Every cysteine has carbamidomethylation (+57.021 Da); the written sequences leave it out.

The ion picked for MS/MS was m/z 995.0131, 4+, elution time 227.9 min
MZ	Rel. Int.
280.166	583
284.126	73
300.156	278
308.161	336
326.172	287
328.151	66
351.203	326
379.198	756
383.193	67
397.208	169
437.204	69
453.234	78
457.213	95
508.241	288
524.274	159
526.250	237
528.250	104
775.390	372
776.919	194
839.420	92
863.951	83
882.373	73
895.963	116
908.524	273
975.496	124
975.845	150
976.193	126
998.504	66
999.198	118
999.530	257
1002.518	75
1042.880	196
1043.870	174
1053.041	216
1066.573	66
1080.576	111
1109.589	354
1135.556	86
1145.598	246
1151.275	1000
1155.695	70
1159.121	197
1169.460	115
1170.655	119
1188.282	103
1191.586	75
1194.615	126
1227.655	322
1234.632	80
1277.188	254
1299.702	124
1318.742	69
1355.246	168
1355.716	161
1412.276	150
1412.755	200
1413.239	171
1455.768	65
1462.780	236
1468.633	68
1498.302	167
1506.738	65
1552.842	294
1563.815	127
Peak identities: 300.16 int(VAE), 308.16 b3-H2O, 326.17 b3, 379.20 b4-H2O, 397.21 b4, 457.21 int(PDIM), 508.24 b5-H2O, 526.25 b5, 528.25 int(PDIMA), 775.39 y14 2+, 839.42 y15 2+, 895.96 y16 2+, 999.20 y28 3+, 999.53 y28 3+ iso1, 1002.52 y18 2+, 1042.88 y29 3+, 1053.04 y19 2+, 1080.58 y30 3+, 1109.59 y20 2+, 1151.28 y32 3+, 1159.12 y21 2+, 1227.66 y22 2+, 1277.19 y23 2+, 1355.25 y25 2+, 1462.78 y27 2+, 1498.30 y28 2+, 1506.74 b15-NH3, 1563.82 y29 2+
Best candidate: EPVAEPDIMATNGVVHVITNVLQPPANRPQERGDELA (probable, 90%)
Modified residues: none
Protein match: Transforming growth factor-beta-induced protein ig-h3 (TGFBI, Q15582)
Residues: 611-647
Protein's organism: Homo sapiens

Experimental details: Species of origin: Homo sapiens. The sample: material: high-grade serous ovarian tumour tissue; clinical group: high-grade serous ovarian cancer. For these spectra the fragmentation method was HCD.